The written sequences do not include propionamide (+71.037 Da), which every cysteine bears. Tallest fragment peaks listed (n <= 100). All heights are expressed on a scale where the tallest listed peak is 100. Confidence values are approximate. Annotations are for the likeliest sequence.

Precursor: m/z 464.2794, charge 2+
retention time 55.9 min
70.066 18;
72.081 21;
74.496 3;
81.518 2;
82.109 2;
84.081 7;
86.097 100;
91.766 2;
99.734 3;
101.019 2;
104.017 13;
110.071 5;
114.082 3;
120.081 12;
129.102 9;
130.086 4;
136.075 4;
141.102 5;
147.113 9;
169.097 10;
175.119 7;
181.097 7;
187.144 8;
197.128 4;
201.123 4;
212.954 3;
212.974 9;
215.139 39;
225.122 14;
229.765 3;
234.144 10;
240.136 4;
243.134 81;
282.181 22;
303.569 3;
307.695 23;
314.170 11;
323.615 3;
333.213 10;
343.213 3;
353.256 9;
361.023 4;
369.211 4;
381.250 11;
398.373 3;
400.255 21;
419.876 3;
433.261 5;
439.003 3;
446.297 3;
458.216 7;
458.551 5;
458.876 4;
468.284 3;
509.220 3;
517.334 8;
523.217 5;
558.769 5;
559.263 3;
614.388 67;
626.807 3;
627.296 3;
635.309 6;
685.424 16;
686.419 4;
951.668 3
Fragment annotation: 147.113: y1, 517.334: y4, 614.388: y5, 307.695: y5^2, 685.424: y6, 343.213: y6^2, 243.134: b2, 314.170: b3, 129.102: y1-18, 130.086: y1-17, 225.122: b2-18, 215.139: a2, 141.102: int. AP-28, 169.097: int. AP, 282.181: int. APL, 468.284: int. PLKE, 70.066: Imm-P, 84.081: Imm-K-17, 86.097: Imm-L/I
Call: LEAPLKEK, probability 0.85 / anything else, probability 0.15
Molecular formula: C42H74N10O13; Monoisotopic mass: 926.5437 Da; Mass error: +0.6 ppm; Bonds covered: 4 of 7; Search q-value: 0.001; Protein match: G patch domain-containing protein 1 (GPATCH1, Q24K12); Position in protein: 846-853

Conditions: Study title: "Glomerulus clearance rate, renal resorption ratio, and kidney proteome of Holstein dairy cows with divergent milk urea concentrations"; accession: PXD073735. organism=Bos taurus. Recorded for this sample: strain: German Holstein; material: kidney cortex and medulla; medium: total mixed ration, 15% crude protein. Protein digestion was performed with trypsin. Data acquired on Q Exactive HF.